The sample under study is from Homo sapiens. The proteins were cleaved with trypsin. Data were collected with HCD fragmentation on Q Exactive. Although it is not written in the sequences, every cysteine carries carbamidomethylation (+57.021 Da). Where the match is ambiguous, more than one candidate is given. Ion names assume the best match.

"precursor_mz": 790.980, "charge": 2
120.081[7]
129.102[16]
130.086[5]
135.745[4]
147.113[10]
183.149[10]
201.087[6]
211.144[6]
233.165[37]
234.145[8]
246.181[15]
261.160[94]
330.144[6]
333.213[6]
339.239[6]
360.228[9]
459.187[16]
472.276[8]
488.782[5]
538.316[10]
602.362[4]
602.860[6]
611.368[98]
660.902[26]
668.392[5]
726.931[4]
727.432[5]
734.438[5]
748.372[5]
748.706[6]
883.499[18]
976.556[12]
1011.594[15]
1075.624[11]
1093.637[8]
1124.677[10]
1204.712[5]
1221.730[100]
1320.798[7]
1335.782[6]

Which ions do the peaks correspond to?
147.113  y1 +K
246.181  y2 +V
472.276  y4 +PE
883.499  y8
1011.594  y9 +K
1124.677  y10 +I
1221.730  y11 +P
611.368  y11 2+
1320.798  y12 +V
660.902  y12 2+
734.438  y13 2+ +F
261.160  b2 +LF
360.228  b3 +V
1335.782  b12
668.392  b12 2+
129.102  y1-H2O
130.086  y1-NH3
1204.712  y11-NH3
602.362  y11-H2O 2+
602.860  y11-NH3 2+
233.165  a2
183.149  internal PI-CO
211.144  internal PI
339.239  internal PIK
120.081  immonium F

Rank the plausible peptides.
LFVPIKGRPTPEVK (0.99)

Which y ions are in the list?
y1, y2, y4, y8, y9, y10, y11, y12 and y13.

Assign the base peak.
m/z 1221.730 is due to y11, that is, the last 11 residues (PIKGRPTPEVK), charge 1+.